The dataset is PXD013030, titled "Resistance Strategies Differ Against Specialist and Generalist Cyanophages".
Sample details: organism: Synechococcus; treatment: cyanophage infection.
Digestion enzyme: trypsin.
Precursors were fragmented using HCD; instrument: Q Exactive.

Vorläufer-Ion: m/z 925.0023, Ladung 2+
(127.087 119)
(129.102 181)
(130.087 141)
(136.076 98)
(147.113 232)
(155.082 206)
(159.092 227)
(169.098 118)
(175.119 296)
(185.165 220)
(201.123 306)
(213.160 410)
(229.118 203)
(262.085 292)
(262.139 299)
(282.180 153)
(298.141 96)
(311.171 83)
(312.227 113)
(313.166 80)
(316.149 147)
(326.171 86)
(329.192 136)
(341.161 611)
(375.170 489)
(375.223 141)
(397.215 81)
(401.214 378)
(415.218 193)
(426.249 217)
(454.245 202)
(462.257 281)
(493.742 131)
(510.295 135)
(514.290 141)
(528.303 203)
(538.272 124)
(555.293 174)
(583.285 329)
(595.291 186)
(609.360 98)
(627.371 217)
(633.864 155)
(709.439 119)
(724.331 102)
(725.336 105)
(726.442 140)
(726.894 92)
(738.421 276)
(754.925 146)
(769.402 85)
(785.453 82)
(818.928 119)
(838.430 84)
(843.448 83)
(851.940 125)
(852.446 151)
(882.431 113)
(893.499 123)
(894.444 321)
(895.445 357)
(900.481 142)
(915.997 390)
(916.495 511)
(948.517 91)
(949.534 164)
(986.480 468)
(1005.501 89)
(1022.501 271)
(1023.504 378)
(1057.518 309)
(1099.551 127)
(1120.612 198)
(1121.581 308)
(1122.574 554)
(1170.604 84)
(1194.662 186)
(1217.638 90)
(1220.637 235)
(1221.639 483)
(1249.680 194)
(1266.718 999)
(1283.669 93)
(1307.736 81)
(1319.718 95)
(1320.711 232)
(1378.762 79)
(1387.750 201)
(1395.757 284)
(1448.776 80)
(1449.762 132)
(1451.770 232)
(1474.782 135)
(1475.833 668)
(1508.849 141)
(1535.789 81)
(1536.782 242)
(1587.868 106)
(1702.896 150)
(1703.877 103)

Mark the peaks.
147.113  y1 +K
262.139  y2 +D
375.223  y3 +L
462.257  y4 +S
843.448  y8
900.481  y9 +G
1266.718  y12 +PLR
633.864  y12++
1395.757  y13 +E
1508.849  y14 +L
754.925  y14++
155.082  b2 +GP
341.161  b3 +W
454.245  b4 +L
583.285  b5 +E
949.534  b8 +PLR
1217.638  b11 +GPN
1387.750  b13 +GL
1474.782  b14 +S
1587.868  b15 +L
1702.896  b16 +D
851.940  b16++
129.102  y1-H2O
130.087  y1-NH3
1249.680  y12-NH3
127.087  a2
313.166  a3
426.249  a4
555.293  a5
915.997  precursor-H2O++
916.495  precursor-NH3++
298.141  internal SLD-H2O
316.149  internal SLD
159.092  immonium W
852.446  b16++ isotope

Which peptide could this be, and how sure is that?
GPWLEPLRGPNGLSLDK, probability 99%

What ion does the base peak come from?
mz=1266.718; ion=y12; description=the last 12 residues (PLRGPNGLSLDK), charge 1+